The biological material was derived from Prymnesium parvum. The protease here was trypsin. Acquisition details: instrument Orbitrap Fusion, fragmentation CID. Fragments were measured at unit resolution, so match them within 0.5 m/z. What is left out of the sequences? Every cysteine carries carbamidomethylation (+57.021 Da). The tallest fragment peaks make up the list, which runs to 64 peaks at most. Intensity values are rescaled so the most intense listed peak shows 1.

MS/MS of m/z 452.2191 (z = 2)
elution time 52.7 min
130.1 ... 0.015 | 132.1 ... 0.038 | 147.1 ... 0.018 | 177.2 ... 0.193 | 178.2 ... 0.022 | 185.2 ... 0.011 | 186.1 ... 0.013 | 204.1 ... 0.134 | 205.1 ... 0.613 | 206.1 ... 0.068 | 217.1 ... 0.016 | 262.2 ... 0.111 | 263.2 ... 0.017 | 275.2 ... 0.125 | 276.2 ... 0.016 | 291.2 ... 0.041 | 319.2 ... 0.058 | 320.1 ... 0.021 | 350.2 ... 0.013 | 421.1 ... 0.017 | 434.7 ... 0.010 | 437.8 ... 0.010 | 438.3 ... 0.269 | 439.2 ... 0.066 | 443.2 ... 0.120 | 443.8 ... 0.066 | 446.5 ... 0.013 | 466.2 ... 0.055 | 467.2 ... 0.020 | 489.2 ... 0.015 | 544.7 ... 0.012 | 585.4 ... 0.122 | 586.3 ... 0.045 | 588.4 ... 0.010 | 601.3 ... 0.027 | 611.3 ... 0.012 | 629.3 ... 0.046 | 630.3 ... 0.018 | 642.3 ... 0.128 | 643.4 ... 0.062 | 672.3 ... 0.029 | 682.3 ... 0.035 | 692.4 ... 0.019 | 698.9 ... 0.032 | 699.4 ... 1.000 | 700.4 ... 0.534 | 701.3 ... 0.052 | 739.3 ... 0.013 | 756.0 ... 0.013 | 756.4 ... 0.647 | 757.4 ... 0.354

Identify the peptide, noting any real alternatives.
1) FGGGFYAGK: near certain, 99%

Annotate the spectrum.
ion	m/z
y2	204.1
y3	275.2
y4	438.3
y5	585.4
y6	642.3
y7	699.4
y8	756.4
b2	205.1
b3	262.2
b4	319.2
b5	466.2
b6	629.3
a2	177.2
a4	291.2
a6	601.3
a7	672.3
parent-H2O++	443.2
y4 isotope	439.2
b5 isotope	467.2
y5 isotope	586.3
b6 isotope	630.3
y6 isotope	643.4